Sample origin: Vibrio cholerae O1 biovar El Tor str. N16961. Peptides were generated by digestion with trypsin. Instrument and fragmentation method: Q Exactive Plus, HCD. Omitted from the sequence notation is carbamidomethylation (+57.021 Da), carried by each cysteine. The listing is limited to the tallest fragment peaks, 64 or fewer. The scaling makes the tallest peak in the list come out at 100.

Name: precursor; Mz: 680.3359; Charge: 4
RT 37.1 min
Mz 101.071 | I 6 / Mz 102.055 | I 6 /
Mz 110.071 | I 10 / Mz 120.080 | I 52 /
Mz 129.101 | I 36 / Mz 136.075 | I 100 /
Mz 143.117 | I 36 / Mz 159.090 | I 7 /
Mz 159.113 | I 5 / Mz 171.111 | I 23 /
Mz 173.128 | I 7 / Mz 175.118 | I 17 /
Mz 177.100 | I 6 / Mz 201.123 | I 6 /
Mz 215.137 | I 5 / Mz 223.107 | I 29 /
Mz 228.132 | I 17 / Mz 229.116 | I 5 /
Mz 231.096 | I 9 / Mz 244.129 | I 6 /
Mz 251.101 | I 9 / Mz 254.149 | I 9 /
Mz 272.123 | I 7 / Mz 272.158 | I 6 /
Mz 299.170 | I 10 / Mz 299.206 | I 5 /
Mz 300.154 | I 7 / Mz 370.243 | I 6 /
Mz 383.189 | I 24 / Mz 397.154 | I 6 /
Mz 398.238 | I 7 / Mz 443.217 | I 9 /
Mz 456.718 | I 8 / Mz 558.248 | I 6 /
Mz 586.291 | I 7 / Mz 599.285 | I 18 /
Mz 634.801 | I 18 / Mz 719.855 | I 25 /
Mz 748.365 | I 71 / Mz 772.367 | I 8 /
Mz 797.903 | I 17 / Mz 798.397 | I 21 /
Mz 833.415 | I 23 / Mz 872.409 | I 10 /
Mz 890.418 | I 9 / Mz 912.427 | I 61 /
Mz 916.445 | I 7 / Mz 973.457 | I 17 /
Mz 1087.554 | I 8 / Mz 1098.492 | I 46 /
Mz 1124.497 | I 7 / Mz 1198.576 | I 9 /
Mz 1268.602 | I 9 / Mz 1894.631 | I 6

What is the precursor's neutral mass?
Neutral mass = 4 × (m/z − 1.00728) = 2717.314 Da.

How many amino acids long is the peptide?
Length: 26 residues.

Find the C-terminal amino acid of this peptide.
Arginine, symbol R.

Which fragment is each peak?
{"y(1) +R": 175.12, "y(3) +MH": 443.22, "y(4) +D": 558.25, "y(7) +PKE": 912.43, "y(7)++": 456.72, "y(9) +GE": 1098.49, "y(10)++ +V": 599.29, "y(11) +A": 1268.60, "y(11)++": 634.80, "y(13)++ +GL": 719.86, "y(14)++ +G": 748.37, "y(15)++ +V": 797.90, "b(2) +GL": 171.11, "b(3) +T": 272.16, "b(9)": 890.42, "b(3)-H2O": 254.15, "b(4)-H2O": 383.19, "b(9)-H2O": 872.41, "a(2)": 143.12, "int LT": 215.14, "int AVG": 228.13, "int TE": 231.10, "int GGLA": 299.17, "int EIG": 300.15, "Imm-E": 102.06, "Imm-H": 110.07, "Imm-F": 120.08, "Imm-Y": 136.08}

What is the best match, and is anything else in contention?
GLTEIGFDGYAVGGLAVGEPKEDMHR, very strong

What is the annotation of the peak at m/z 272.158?
The peak at m/z 272.158 is b(3): the first 3 residues (GLT), charge 1+.

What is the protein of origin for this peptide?
Queuine tRNA-ribosyltransferase (tgt, Q9KTY9), residues 203 to 228.

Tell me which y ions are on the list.
y1, y3, y4, y7, y9, y10, y11, y13, y14 and y15.

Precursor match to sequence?
The error is +0.9 ppm, given a calculated m/z of 680.3353.